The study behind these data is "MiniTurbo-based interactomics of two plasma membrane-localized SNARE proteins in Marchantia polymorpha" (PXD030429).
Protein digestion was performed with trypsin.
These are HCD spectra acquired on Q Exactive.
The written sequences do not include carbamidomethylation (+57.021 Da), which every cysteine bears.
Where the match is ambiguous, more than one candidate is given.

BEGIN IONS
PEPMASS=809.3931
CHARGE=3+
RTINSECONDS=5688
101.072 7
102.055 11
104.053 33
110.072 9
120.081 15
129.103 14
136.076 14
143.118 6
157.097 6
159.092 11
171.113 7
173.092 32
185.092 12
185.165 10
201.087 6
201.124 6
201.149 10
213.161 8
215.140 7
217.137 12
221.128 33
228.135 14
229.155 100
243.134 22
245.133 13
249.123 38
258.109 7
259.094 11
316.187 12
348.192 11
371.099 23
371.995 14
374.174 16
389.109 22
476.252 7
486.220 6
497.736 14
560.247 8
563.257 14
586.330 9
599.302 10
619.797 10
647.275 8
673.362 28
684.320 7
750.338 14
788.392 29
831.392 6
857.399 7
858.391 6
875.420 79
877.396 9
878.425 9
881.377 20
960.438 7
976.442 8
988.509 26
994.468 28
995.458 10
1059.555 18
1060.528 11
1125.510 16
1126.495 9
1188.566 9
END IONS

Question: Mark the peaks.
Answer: y2 229.155, y3 316.187, y5 586.330, y6 673.362, y7 788.392, y8 875.420, y9 988.509, y10 1059.555, b2 249.123, b3 348.192, b4 476.252, b8 881.377, b9 994.468, b10 1125.510, y4-NH3++ 228.135, y8-NH3 858.391, a2 221.128, int. SP-CO 157.097, int. EA-CO 173.092, int. SP 185.092, int. EA 201.087, int. LS 201.124, int. LE-CO 215.140, int. IM-CO 217.137, int. LE 243.134, int. IM 245.133, int. MLE 374.174, immonium Q 101.072, immonium E 102.055, immonium M 104.053, immonium F 120.081

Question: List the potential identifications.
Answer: TFVQCSSAIMLEALSDSNRSPL
Match confidence: 0.99

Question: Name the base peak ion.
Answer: The peak at m/z 229.155 is assigned to y2, which represents the last 2 residues (PL), charge 1+.

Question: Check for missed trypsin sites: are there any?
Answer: Uncut after R19; total 1.

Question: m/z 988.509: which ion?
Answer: The identity of the m/z 988.509 peak is y9: the last 9 residues (LSDSNRSPL), charge 1+.